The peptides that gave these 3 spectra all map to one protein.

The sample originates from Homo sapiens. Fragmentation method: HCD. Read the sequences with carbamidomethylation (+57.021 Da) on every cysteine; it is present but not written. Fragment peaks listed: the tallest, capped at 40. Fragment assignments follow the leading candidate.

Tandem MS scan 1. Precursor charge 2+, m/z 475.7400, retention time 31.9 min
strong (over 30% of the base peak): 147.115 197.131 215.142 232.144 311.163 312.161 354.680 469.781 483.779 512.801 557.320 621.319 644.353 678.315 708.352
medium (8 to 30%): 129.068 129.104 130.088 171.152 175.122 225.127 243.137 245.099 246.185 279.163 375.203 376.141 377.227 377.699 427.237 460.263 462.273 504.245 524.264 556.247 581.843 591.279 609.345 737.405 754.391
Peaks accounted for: 147.115 [y1]; 246.185 [y2]; 377.227 [y3]; 524.264 [y4]; 621.319 [y5]; 311.163 [y5^2+]; 708.352 [y6]; 354.680 [y6^2+]; 243.137 [b2]; 129.104 [y1-H2O]; 130.088 [y1-NH3]; 460.263 [y4-CH4SO]; 557.320 [y5-CH4SO]; 279.163 [y5-CH4SO^2+]; 644.353 [y6-CH4SO]; 225.127 [b2-H2O]; 312.161 [b3-H2O]; 556.247 [b5-H2O]; 215.142 [a2]; 245.099 [PM[Oxidation] internal]; 376.141 [PM[Oxidation]M internal]
Match: ELSPM[Oxidation]MVK
Estimated confidence: 0.98

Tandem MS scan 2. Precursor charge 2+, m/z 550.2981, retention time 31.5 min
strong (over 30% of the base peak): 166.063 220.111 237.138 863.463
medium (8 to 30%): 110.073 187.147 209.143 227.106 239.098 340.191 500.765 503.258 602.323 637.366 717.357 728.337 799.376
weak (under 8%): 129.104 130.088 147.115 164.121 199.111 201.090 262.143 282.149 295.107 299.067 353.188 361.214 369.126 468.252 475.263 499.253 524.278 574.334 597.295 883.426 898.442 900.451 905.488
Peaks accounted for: 147.115 [y1]; 262.143 [y2]; 361.214 [y3]; 524.278 [y4]; 637.366 [y5]; 863.463 [y7]; 500.765 [y8^2+]; 237.138 [b2]; 129.104 [y1-H2O]; 130.088 [y1-NH3]; 209.143 [a2]; 199.111 [PE-CO internal]; 227.106 [PE internal]; 340.191 [PEL internal]; 503.258 [PELY internal]; 602.323 [PELYV internal]; 717.357 [PELYVD internal]; 110.073 [imm H]
Match: VHPELYVDK
Estimated confidence: 0.99

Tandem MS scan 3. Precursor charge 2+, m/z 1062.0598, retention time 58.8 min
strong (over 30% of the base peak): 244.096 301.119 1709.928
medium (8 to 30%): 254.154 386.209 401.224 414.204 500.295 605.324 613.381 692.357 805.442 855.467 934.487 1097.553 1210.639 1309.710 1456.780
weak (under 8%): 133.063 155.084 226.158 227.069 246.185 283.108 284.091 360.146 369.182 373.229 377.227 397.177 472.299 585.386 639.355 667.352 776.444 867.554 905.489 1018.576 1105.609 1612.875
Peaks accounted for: 246.185 [y2]; 377.227 [y3]; 605.324 [y5]; 692.357 [y6]; 805.442 [y7]; 934.487 [y8]; 1097.553 [y9]; 1210.639 [y10]; 1309.710 [y11]; 1456.780 [y12]; 1612.875 [y14]; 1709.928 [y15]; 855.467 [y15^2+]; 244.096 [b2]; 301.119 [b3]; 414.204 [b4]; 667.352 [b7]; 227.069 [b2-NH3]; 283.108 [b3-H2O]; 284.091 [b3-NH3]; 397.177 [b4-NH3]; 386.209 [a4]; 639.355 [a7]; 155.084 [PG internal]; 254.154 [PGV internal]; 360.146 [PMM internal]; 401.224 [PGVF internal]; 500.295 [PGVFV internal]; 613.381 [PGVFVL internal]
Match: DQGLPGVFVLYELSPMMVK
Estimated confidence: 0.99

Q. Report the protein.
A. Endoplasmic reticulum-Golgi intermediate compartment protein 3 (ERGIC3, Q9Y282).

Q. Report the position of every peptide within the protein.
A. VHPELYVDK (54-62), DQGLPGVFVLYELSPMMVK (315-333), ELSPMMVK (326-333).

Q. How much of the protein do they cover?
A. They cover 28 of 383 residues (7%).